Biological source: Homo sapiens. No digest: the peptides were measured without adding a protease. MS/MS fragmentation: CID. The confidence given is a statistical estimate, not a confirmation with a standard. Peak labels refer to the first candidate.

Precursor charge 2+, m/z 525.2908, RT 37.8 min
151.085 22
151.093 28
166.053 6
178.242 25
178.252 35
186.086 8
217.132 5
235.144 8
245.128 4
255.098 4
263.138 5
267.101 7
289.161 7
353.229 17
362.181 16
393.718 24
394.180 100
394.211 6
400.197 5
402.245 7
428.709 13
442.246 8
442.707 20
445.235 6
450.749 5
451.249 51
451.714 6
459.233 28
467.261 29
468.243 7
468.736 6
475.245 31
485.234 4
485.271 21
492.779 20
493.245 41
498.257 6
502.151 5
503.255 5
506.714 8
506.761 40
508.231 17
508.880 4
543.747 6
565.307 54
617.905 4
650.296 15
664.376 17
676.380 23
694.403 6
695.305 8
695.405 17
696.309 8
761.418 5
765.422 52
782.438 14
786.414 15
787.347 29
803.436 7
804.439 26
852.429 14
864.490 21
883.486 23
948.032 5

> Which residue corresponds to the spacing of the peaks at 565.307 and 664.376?
The gap is 99.069, which matches valine (V), residue mass 99.068.

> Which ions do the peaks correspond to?
186.086 [b2]; 289.161 [y2]; 402.245 [y3]; 467.261 [b5-18]; 468.243 [b5-17]; 485.271 [b5]; 565.307 [y4]; 664.376 [y5]; 761.418 [b7]; 765.422 [y6]; 864.490 [y7]

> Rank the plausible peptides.
GQVTVYINR, 99%

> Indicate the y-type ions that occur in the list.
y2, y3, y4, y5, y6 and y7.

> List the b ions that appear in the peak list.
b2, b5 and b7.

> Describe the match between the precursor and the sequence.
m/z calculated: 525.2905. Resulting error: +0.5 ppm.

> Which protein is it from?
Integrin alpha-9 (ITGA9, Q13797), residues 335 to 343.